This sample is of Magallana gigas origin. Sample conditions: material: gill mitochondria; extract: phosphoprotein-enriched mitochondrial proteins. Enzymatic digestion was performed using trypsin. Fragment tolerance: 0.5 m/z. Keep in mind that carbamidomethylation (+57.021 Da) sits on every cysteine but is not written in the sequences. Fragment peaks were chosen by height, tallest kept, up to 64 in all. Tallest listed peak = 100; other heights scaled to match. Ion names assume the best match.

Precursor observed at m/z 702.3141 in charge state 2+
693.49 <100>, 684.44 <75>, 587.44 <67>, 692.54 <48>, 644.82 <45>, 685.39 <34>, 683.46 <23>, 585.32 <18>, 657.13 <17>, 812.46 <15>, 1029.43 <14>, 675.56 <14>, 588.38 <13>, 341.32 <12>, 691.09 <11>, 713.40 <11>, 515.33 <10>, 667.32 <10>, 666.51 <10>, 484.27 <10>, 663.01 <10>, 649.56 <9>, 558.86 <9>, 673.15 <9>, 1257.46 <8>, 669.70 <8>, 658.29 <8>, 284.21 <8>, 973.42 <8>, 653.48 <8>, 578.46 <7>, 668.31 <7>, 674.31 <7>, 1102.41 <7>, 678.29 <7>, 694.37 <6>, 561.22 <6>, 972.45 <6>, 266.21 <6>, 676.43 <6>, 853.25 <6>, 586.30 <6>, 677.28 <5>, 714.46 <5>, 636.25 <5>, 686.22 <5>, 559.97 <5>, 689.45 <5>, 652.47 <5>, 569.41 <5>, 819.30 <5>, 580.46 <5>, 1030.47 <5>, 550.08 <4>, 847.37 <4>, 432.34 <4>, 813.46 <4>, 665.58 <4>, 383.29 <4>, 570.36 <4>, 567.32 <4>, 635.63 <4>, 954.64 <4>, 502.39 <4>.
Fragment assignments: y2 (284.21), y3 (383.29), y4 (484.27), y5 (585.32), y6 (713.40), y7 (812.46), y8 (972.45), y9 (1029.43), y9(2+) (515.33), y10(2+) (558.86), y11(2+) (587.44), y12(2+) (644.82), b7 (691.09), b8 (819.30), b12 (1257.46), y2-H2O (266.21), y5-H2O (567.32), b7-H2O (673.15), b11-H2O (1102.41), parent-H2O(2+) (693.49), y5 isotope (586.30), y6 isotope (714.46), y7 isotope (813.46), y9 isotope (1030.47)
Leading candidate: DDGSGCVQTTVHK - 99%
Modified residues: only the fixed ones | Chemical formula: C55H90N18O23S | Theoretical neutral mass: 1402.6147 Da | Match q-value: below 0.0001